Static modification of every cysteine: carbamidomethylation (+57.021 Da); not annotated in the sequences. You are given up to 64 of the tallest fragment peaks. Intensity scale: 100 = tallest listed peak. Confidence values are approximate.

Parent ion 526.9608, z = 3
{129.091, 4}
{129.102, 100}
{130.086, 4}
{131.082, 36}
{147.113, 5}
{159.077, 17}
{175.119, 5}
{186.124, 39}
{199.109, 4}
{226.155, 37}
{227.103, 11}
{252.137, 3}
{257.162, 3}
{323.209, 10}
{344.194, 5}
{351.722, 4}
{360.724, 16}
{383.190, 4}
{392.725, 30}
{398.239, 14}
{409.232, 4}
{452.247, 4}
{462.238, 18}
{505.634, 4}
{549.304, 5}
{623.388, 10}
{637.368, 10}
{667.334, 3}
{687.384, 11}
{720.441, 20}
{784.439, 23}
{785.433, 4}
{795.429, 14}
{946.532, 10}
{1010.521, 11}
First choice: SAGKPKPEPPKPAM(+15.99)K (0.99)
Mods: oxidation on M14; Calculated monoisotopic mass: 1577.8599 Da; Mass error: +0.4 ppm; Share of listed intensity explained: 72%; Backbone bonds with an ion: 7 of 14; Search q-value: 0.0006; Organism: Dreissena polymorpha; Neutral mass: 1577.861 Da; Residues whose order the peaks leave open: S1-A2, G3-K4, P5-K6, P7-E8, P10-K11, P12-M14
Annotated peaks: 147.11: y1, 462.24: y4, 687.38: y6, 784.44: y7, 392.73: y7^2, 1010.52: y9, 159.08: b2, 344.19: b4, 795.43: b8, 129.10: y1-18, 130.09: y1-17, 398.24: y4-64, 623.39: y6-64, 720.44: y7-64, 360.72: y7-64^2, 946.53: y9-64, 131.08: a2, 257.16: internal-AGK, 323.21: internal-PKP, 549.30: internal-PKPEP

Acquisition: Source species: Dreissena polymorpha. Digestion protease: trypsin. What were the spectra measured on? Q Exactive.